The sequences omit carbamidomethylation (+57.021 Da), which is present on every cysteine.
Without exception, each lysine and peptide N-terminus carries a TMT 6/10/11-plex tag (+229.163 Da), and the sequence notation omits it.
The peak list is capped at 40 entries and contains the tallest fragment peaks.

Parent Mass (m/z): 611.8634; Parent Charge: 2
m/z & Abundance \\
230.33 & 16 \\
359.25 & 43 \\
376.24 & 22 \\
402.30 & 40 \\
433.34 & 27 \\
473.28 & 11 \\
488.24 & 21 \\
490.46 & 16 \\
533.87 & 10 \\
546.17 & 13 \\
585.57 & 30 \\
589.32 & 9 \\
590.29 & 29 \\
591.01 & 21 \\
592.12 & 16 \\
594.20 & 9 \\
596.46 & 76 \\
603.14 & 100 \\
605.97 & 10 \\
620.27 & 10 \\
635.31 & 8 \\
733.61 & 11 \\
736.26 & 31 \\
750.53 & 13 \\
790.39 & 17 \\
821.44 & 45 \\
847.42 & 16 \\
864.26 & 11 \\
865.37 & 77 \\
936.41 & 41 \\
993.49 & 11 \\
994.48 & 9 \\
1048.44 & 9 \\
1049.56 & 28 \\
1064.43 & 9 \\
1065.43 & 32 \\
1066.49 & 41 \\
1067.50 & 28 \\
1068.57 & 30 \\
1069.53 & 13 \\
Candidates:
1. GDAFLNK (prob. 0.99)
Elemental formula: C50[13C]8H93N11[15N]2O15
Precursor mass error: -0.1 ppm
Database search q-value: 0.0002
From protein: Phospholipid-transporting ATPase ABCA1 (Abca1, P41233)
Precursor neutral mass: 1221.712 Da
Interpreted peaks:
- y1 +K, 376.24
- y2 +N, 490.46
- y4 +FL, 750.53
- y5 +A, 821.44
- y6 +D, 936.41
- b2 +GD, 402.30
- b3 +A, 473.28
- b4 +F, 620.27
- b6 +LN, 847.42
- y1-NH3, 359.25
- precursor-H2O++, 603.14

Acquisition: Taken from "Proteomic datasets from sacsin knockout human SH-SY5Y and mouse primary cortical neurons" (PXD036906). The sample was prepared from Mus musculus. Digest: trypsin. Acquired with CID fragmentation. Fragments were measured at unit resolution, so match them within 0.5 m/z.